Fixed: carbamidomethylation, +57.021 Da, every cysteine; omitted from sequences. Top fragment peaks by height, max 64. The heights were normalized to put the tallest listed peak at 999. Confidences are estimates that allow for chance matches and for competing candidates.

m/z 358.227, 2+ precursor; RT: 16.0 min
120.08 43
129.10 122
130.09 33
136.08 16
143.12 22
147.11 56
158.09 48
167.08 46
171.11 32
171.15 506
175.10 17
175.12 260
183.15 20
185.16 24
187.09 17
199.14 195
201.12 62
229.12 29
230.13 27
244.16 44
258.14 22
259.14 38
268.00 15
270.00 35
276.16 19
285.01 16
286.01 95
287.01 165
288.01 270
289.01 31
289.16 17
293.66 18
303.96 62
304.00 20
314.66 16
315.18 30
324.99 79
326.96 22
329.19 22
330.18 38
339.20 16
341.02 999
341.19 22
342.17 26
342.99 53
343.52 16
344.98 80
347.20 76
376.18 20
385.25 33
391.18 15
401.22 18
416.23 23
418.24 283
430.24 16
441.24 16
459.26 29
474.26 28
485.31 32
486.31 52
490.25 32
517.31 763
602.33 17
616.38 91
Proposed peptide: VVVAATR
Estimated confidence: high, 99%
Chemical formula: C31H58N10O9 | Explained intensity: 44% | Cleavages seen: 5 of 6 | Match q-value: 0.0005 | Protein's organism: Homo sapiens | Precursor neutral mass: 714.439 Da | Stretches of unproven order: A5-T6
Labelled peaks: y1 +R (175.12); y3 +AT (347.20); y4 +A (418.24); y5 +V (517.31); y6 +V (616.38); b2 +VV (199.14); y1-NH3 (158.09); y2-NH3 (259.14); y3-H2O (329.19); y3-NH3 (330.18); y4-NH3 (401.22); a2 (171.15); internal-VA-CO (143.12); internal-VA (171.11)

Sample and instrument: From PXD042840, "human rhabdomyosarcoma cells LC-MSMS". Derived from Homo sapiens. Experimental condition: run type: blank. Digestion protease: trypsin. Instrument used: Q Exactive HF. Fragmentation used: HCD.